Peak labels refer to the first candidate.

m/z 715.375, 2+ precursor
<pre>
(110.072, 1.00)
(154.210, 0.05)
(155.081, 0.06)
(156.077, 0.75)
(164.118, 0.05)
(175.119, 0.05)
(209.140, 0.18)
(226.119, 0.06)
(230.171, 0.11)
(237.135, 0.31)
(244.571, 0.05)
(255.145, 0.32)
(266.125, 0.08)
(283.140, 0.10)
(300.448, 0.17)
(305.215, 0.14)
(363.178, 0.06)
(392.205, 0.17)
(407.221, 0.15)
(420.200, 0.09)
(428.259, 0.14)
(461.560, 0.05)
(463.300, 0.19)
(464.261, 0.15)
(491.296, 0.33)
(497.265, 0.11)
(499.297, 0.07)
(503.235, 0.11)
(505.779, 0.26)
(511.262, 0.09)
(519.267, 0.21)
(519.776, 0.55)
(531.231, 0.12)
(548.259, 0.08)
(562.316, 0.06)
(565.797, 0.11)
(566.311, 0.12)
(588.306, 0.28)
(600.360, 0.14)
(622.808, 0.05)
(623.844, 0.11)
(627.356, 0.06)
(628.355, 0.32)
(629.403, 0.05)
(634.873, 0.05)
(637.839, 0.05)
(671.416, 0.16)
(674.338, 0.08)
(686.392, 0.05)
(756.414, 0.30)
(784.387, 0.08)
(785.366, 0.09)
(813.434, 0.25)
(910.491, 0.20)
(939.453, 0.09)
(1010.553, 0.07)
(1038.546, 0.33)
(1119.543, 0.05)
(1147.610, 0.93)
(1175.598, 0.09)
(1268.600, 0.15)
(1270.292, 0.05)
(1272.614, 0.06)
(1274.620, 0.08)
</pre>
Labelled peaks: y1 +H = 156.077, y2 +V = 255.145, y3 +H = 392.205, y6 +GPQ = 674.338, y8 +HQ = 939.453, b1 +[TMTpro]-W = 491.296, b2 +H = 628.355, b3 +Q = 756.414, b4 +G = 813.434, b4^2 = 407.221, b5 +P = 910.491, b6 +Q = 1038.546, b6^2 = 519.776, b7 +H = 1175.598, b7^2 = 588.306, b8^2 +V = 637.839, y2-H2O = 237.135, y4-NH3 = 503.235, y7-NH3 = 785.366, b6-NH3^2 = 511.262, a1 = 463.300, a2 = 600.360, a6 = 1010.553, a7 = 1147.610, internal-GP = 155.081, internal-PQ = 226.119, internal-HQ = 266.125, internal-QGP = 283.140, internal-PQH = 363.178, internal-HQGP = 420.200, H immonium = 110.072, tag ion = 305.215
Sequences that fit:
1. [TMTpro]-WHQGPQHVH, confident
Modifications: a TMTpro tag on the N-terminus | Calculated monoisotopic mass: 1428.7336 Da | Intensity explained: 71% | Cleavages seen: 8 of 8 | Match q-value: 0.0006 | Order not fixed by the main ion series: none

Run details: The specimen is from Homo sapiens. Heart tissue reduced/alkylated (TCEP, chloroacetamide), SP3 Lys-C/trypsin digestion, TiO2 then Fe-NTA phosphopeptide enrichment, TMTpro labelling, high-pH reversed-phase fractionation into 12 fractions, nanoLC C18 on Q Exactive HF-X, DDA top15 HCD. Protein digestion was performed with trypsin. Recorded on Q Exactive HF-X. Multiply charged fragments may be listed at their singly charged m/z, since the data were charge-deconvoluted.